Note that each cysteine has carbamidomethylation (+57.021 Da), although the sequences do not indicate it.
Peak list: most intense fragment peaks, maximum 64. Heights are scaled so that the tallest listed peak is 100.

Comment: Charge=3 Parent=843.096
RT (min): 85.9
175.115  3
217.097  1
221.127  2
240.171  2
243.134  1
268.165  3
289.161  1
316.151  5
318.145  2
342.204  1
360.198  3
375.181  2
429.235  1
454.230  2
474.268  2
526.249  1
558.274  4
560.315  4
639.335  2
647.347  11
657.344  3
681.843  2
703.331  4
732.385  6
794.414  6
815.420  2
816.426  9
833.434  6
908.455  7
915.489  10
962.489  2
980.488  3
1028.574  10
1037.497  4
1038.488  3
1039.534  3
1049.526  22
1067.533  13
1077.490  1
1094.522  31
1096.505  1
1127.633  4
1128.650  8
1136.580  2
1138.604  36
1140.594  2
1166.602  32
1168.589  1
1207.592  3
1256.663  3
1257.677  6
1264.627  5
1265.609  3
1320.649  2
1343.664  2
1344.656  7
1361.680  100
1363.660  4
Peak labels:
ion	m/z
y2+	289.161
y3+	360.198
y5+	560.315
y6+	647.347
y7+	794.414
y8+	908.455
y9+	1037.497
y10+	1094.522
y12+	1264.627
y13+	1361.680
b3+	375.181
b6+	732.385
b7+	833.434
b9+	1067.533
b10+	1166.602
y10-NH3+	1077.490
y13-H2O+	1343.664
y13-NH3+	1344.656
b7-H2O+	815.420
b8-H2O+	962.489
b9-H2O+	1049.526
a9+	1039.534
a10+	1138.604
int. PGI	268.165
int. PGIGE	454.230
Call: SMRPFLTFSVPGIGENFSSLANR
Match confidence: 99%
Next best: nothing close
Modifications: none
Calculated mass: 2526.2689 Da
Share of listed intensity explained: 74%
Bond coverage: 14 of 22
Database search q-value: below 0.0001
Protein match: Cryptic loci regulator 2 C-terminal domain-containing protein (SMACR_04774, A0A8S9A445)
Residues: 139-161
Observed mass: 2526.266 Da
Order not shown by the fragments: S1-R3, P4-L6, F8-S9, G12-I13, S19-L20, N22-R23
Looks chimeric with: SDLLEVIVINDEVAR/2 at m/z 842.96, with b3+ 316.151, b4+ 429.235, y4+ 474.268, b5+ 558.274, b6+ 657.344, y7+ 816.426, y8+ 915.489, y9+ 1028.574, y10+ 1127.633

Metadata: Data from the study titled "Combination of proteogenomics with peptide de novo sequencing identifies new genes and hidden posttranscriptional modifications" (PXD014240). Sample from Sordaria macrospora. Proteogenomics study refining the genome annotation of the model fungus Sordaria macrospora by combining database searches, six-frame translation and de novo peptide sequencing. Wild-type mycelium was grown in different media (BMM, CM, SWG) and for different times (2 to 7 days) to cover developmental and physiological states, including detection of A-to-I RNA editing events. Experimental condition: strain: R19027 (wild type); genotype: wild type; genome: PRJNA391581; material: mycelium; time: 7 days; medium: BMM liquid medium; method: trypsin digestion, pH 8. Peptides were generated by digestion with trypsin.